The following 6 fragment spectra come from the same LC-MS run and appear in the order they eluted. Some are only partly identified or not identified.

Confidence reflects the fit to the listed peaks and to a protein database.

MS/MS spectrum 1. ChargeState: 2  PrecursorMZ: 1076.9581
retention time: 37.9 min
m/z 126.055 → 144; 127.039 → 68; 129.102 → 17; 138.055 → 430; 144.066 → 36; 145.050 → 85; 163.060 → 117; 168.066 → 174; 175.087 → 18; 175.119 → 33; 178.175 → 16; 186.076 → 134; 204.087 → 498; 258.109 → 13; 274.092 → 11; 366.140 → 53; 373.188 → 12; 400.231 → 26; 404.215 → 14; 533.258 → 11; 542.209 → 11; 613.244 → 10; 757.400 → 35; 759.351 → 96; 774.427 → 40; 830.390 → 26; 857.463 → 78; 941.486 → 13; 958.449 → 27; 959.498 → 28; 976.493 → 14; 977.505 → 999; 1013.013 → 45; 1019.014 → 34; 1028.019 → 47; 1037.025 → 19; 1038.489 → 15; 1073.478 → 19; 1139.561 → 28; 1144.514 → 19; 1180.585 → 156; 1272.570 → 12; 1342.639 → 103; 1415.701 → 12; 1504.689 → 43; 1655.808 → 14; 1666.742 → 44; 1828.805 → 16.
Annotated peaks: 175.12 [y1 +R] | 1038.49 [y10] | 613.24 [b13-H2O²⁺]
Leading candidate: SASHSGQDTEDAGSSMSTLER
Confidence: low
Could also be: KEEEEEEENRMSEEAER - very low
Another sequence also explains some of the peaks.

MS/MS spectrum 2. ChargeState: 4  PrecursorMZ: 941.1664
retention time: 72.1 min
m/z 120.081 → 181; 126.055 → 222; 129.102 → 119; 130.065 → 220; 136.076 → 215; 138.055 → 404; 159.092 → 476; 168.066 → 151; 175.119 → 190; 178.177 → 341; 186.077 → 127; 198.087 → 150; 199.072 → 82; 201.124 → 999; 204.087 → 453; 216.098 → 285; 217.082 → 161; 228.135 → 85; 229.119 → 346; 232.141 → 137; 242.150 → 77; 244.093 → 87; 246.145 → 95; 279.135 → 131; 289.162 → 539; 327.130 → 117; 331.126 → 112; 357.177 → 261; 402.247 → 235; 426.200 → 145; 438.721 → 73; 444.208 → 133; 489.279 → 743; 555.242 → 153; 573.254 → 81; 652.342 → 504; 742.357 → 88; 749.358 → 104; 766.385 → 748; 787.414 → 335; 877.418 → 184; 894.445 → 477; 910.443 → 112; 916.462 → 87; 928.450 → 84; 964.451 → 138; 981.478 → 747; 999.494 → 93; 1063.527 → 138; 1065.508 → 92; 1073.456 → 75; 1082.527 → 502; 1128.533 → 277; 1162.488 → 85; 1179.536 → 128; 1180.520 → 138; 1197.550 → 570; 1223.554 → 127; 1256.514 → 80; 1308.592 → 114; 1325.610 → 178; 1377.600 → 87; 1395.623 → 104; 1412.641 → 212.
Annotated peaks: 175.12 [y1 +R] | 232.14 [y2 +G] | 289.16 [y3 +G] | 402.25 [y4 +L] | 489.28 [y5 +S] | 652.34 [y6 +Y] | 766.39 [y7 +N] | 894.45 [y8 +Q] | 981.48 [y9 +S] | 1082.53 [y10 +T] | 1197.55 [y11 +D] | 1325.61 [y12 +Q] | 1412.64 [y13 +S] | 229.12 [b2 +DL] | 357.18 [b3 +Q] | 444.21 [b4 +S] | 573.25 [b5 +E] | 749.36 [y7-NH3] | 877.42 [y8-NH3] | 438.72 [y8-H2O²⁺] | 964.45 [y9-NH3] | 1179.54 [y11-H2O] | 1180.52 [y11-NH3] | 1308.59 [y12-NH3] | 1395.62 [y13-NH3] | 426.20 [b4-H2O] | 555.24 [b5-H2O] | 1073.46 [b21-H2O²⁺] | 201.12 [a2] | 198.09 [int(QS-H2O)] | 199.07 [int(SE-H2O)] | 216.10 [int(QS)] | 217.08 [int(SE)] | 228.14 [int(GVA)] | 242.15 [int(LQ)] | 244.09 [int(QD)] | 331.13 [int(SQD)] | 120.08 [imm F] | 136.08 [imm Y] | 159.09 [imm W]
Leading candidate: DLQSEFGVATDSHHSSFGSSSWSQDTSQNYSLGGR
Confidence: high
Elemental formula: C158H229N47O61
Precursor mass error: +2.7 ppm
Share of listed intensity explained: 73%
Backbone bonds with an ion: 17 of 34

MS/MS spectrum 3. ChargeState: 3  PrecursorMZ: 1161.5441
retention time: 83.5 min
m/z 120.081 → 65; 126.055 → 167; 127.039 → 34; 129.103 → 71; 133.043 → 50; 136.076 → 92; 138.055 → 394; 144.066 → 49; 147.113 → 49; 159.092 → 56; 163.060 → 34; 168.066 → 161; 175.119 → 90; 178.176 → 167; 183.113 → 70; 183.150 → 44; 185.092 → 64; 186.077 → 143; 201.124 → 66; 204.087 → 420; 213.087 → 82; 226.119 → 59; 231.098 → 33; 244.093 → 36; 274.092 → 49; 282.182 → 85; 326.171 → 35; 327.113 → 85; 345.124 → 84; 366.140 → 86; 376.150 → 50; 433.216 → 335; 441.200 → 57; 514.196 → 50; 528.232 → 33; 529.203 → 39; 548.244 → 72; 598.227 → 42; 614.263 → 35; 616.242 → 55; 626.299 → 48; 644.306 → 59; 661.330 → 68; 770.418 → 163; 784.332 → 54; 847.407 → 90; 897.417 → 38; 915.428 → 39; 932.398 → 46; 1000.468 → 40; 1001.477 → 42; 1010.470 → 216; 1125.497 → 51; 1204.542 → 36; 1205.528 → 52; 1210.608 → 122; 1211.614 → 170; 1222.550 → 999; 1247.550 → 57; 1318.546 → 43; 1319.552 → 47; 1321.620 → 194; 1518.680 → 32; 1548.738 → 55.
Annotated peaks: 175.12 [y1 +R] | 433.22 [y4 +GSN] | 548.24 [y5 +D] | 661.33 [y6 +I] | 847.41 [y7 +W] | 1010.47 [y8 +Y] | 1125.50 [y9 +D] | 1222.55 [y10 +P] | 1321.62 [y11 +V] | 1548.74 [y13 +NL] | 201.12 [b2 +VT] | 644.31 [b6] | 915.43 [b9 +PSS] | 1204.54 [y10-H2O] | 1205.53 [y10-NH3] | 183.11 [b2-H2O] | 282.18 [b3-H2O] | 626.30 [b6-H2O] | 897.42 [b9-H2O] | 185.09 [int(PS)] | 213.09 [int(PD)] | 231.10 [int(TE)] | 244.09 [int(EN)] | 327.11 [int(PSC(cam)-H2O)] | 345.12 [int(PSC(cam))] | 376.15 [int(PDY)] | 616.24 [int(PSC(cam)PSS)] | 133.04 [imm C(cam)] | 136.08 [imm Y] | 159.09 [imm W]
Leading candidate: VTVPSC(cam)PSSPC(cam)SSVTASTENLVPDYWIDGSNR
Confidence: fairly high
Elemental formula: C147H228N40O54S2
Precursor mass error: +9.7 ppm
Share of listed intensity explained: 52%
Backbone bonds with an ion: 13 of 31

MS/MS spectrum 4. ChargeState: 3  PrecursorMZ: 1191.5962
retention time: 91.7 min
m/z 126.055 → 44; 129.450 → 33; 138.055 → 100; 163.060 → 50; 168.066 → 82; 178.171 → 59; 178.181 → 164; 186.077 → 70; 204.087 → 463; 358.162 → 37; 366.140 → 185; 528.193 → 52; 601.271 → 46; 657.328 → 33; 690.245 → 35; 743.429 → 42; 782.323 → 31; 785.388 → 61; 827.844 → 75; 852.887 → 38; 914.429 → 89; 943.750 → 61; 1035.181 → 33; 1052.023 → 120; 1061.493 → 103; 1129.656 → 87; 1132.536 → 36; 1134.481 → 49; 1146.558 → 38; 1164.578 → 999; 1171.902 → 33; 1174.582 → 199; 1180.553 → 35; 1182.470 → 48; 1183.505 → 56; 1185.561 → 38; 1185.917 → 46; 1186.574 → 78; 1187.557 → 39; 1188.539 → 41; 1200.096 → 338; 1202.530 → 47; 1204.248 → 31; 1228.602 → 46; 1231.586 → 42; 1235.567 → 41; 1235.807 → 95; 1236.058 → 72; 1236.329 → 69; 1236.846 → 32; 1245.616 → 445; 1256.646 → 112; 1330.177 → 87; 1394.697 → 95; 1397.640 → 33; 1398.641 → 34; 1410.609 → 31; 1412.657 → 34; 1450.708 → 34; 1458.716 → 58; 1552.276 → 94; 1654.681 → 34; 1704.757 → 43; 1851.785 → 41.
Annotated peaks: 1052.02 [y19²⁺] | 1164.58 [y22²⁺ +PGA] | 1200.10 [y23²⁺ +A] | 1256.65 [y24²⁺ +L] | 1330.18 [y25²⁺ +F] | 1394.70 [y26²⁺ +E] | 1458.72 [y27²⁺ +Q] | 358.16 [b3 +VEE] | 657.33 [b5 +IW] | 785.39 [b6 +Q] | 914.43 [b7 +E] | 1061.49 [b8 +F] | 1174.58 [b9 +L] | 1245.62 [b10 +A] | 1228.60 [b10-NH3] | 1185.92 [prec-NH3³⁺]
Leading candidate: VEEIWQEFLAPGAPSAINLDSHSYEITSQNVK
Confidence: fairly high
Elemental formula: C160H242N40O53
Precursor mass error: +5.5 ppm
Share of listed intensity explained: 48%
Backbone bonds with an ion: 8 of 31

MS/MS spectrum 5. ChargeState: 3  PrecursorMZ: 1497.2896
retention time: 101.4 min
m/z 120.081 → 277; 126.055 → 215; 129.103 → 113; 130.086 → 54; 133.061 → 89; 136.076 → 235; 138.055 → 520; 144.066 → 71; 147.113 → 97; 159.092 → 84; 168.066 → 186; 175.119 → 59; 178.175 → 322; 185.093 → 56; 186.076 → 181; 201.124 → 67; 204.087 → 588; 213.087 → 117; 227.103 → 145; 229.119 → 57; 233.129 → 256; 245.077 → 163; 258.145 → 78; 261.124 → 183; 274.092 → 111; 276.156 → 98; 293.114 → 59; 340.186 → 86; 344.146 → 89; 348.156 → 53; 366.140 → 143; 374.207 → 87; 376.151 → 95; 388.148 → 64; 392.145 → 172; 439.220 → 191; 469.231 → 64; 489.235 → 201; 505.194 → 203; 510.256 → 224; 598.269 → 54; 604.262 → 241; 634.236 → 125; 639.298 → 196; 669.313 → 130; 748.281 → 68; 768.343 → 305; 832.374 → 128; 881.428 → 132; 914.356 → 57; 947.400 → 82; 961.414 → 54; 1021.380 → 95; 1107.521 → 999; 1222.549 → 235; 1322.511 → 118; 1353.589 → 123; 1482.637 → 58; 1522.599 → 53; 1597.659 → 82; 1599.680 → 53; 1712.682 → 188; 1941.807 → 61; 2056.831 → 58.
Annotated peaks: 147.11 [y1 +K] | 276.16 [y2 +E] | 439.22 [y3 +Y] | 510.26 [y4 +A] | 639.30 [y5 +E] | 768.34 [y6 +E] | 881.43 [y7 +I] | 1107.52 [y9 +PE] | 1222.55 [y10 +D] | 1353.59 [y11 +M] | 1482.64 [y12 +E] | 1597.66 [y13 +D] | 1712.68 [y14 +D] | 245.08 [b2 +ED] | 392.15 [b3 +F] | 914.36 [b7] | 129.10 [y1-H2O] | 130.09 [y1-NH3] | 258.15 [y2-H2O] | 185.09 [int(PD-CO)] | 201.12 [int(LS)] | 213.09 [int(PD)] | 227.10 [int(PE)] | 229.12 [int(DL)] | 293.11 [int(YE)] | 340.19 [int(PEI)] | 344.15 [int(LDD)] | 376.15 [int(PDY)] | 388.15 [int(NGTD)] | 469.23 [int(PEIE)] | 505.19 [int(PDYE)] | 598.27 [int(PEIEE)] | 634.24 [int(PDYEE)] | 669.31 [int(PEIEEA)] | 748.28 [int(PDYEEN)] | 120.08 [imm F] | 136.08 [imm Y]
Leading candidate: EDFFPDYEENGTDLSGGGDP(ox)YLDDIDDEMDPEIEEAYEK
Confidence: fairly high
Elemental formula: C193H269N41O81S
Precursor mass error: +12.4 ppm
Share of listed intensity explained: 56%
Backbone bonds with an ion: 16 of 38

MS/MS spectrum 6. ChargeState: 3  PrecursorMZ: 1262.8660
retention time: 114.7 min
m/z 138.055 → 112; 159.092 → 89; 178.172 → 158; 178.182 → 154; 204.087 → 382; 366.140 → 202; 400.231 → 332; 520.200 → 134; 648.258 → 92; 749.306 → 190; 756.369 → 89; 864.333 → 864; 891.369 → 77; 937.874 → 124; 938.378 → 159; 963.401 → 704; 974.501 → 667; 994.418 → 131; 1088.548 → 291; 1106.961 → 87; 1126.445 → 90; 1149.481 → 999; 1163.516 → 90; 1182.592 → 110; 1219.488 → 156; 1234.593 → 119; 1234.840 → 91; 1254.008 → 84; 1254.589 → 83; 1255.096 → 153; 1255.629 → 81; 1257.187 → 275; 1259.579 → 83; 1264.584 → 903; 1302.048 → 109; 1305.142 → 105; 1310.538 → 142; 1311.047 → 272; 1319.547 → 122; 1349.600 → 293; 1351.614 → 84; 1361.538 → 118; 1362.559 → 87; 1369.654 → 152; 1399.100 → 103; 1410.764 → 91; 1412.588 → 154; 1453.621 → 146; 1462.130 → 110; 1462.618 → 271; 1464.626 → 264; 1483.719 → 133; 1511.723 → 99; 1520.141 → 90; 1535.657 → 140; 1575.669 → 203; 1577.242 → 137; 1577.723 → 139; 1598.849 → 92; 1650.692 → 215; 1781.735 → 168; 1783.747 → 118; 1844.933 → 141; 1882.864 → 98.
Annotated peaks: 520.20 [y4] | 648.26 [y5 +Q] | 749.31 [y6 +T] | 864.33 [y7 +D] | 963.40 [y8 +V] | 1149.48 [y9 +W] | 1349.60 [y11 +SL] | 1464.63 [y12 +D] | 1535.66 [y13 +A] | 1650.69 [y14 +D] | 1781.74 [y15 +M] | 891.37 [y15²⁺] | 1361.54 [b11] | 1575.67 [b13 +TI] | 1219.49 [b21²⁺] | 1319.55 [b23²⁺ +SL] | 1412.59 [b24²⁺ +W] | 1462.13 [b25²⁺ +V] | 937.87 [b16-H2O²⁺] | 994.42 [b17-H2O²⁺] | 1254.01 [b22-H2O²⁺] | 1310.54 [b23-H2O²⁺] | 1453.62 [b25-NH3²⁺] | 1257.19 [prec-NH3³⁺] | 159.09 [imm W] | 938.38 [b16-H2O²⁺+i] | 1311.05 [b23-H2O²⁺+i]
Leading candidate: TETYDDYKDETTIDDSIMDADSLWVDTQDDDR
Confidence: fairly high
Elemental formula: C157H232N38O69S
Precursor mass error: +6.0 ppm
Share of listed intensity explained: 50%
Backbone bonds with an ion: 13 of 31

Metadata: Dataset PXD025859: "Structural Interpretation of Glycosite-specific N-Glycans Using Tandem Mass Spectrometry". Peptides were generated by digestion with trypsin. Mass spectrometer Orbitrap Fusion Lumos, fragmentation HCD.